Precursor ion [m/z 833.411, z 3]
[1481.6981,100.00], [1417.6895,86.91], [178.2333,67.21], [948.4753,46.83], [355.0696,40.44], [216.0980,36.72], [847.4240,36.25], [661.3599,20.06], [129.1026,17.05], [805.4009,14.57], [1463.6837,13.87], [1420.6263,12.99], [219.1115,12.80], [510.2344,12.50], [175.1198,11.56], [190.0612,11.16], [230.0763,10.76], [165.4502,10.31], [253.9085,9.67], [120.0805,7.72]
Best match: GASLFALDNKPTTSM[Oxidation]TGESNSVVR (confidence 90%)
Molecular formula: C104H172N30O39S; Calculated mass: 2497.2119 Da; Explained intensity: 69%; Bond coverage: 7 of 23; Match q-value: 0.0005; Protein match: Vam6/Vps39-like protein (LOC113496082, A0A7E5VRT2); Location: 107-130; Precursor neutral mass: 2497.211 Da
Explained peaks:
175.1198	y1 +R
661.3599	y6
847.4240	y8 +GE
948.4753	y9 +T
1481.6981	y14
805.4009	y15²⁺ +K
216.0980	b3 +GAS
1417.6895	y14-CH4SO
1463.6837	y14-H2O
219.1115	int(FA)
230.0763	int(DN)
120.0805	imm. F

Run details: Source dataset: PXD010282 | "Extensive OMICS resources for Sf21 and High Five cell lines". The study's record names Spodoptera frugiperda and Trichoplusia ni. Conditions of this sample: strain: High Five; material: cells; extract: tryptic peptides, high pH reversed-phase prefractionated; method: MaxQuant Andromeda peak list, HCD FTMS. Proteolysis was carried out with trypsin. These are deconvoluted peaks, so an ion of higher charge, the precursor included, can appear at its 1+ m/z.